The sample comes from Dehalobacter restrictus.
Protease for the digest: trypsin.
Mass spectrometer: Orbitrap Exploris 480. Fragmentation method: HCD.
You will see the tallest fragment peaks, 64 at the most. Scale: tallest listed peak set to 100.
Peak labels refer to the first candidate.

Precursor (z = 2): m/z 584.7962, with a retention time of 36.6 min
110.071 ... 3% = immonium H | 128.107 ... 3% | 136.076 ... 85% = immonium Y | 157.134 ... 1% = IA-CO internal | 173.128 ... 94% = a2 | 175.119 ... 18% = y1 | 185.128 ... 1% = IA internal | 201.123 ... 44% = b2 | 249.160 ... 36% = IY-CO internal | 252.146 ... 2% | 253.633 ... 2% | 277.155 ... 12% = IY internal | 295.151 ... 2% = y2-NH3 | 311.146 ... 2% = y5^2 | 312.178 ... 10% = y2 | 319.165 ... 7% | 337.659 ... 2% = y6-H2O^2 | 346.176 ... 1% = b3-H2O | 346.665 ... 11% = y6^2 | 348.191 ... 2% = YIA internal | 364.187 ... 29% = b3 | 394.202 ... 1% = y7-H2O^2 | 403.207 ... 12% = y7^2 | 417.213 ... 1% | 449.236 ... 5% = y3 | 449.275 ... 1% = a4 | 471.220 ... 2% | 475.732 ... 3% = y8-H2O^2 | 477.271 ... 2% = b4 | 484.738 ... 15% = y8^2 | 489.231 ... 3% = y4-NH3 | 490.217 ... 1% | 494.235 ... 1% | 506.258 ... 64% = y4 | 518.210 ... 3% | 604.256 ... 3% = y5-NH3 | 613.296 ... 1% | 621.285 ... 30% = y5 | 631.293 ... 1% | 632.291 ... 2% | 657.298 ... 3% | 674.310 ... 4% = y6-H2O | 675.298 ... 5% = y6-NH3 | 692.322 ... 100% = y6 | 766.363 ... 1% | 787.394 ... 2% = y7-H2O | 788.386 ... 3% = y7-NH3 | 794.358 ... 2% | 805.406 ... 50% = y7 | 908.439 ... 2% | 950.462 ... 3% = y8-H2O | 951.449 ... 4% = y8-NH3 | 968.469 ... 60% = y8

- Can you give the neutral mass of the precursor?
  Neutral mass: 1167.578 Da; formula: (m/z − 1.00728) × 2.

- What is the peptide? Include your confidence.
  SIYIADGHHR
Assignment confidence: near certain

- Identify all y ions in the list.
  y1, y2, y3, y4, y5, y6, y7 and y8.

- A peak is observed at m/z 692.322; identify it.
  The ion observed at m/z 692.322 is y6. It represents the last 6 residues (ADGHHR), charge 1+.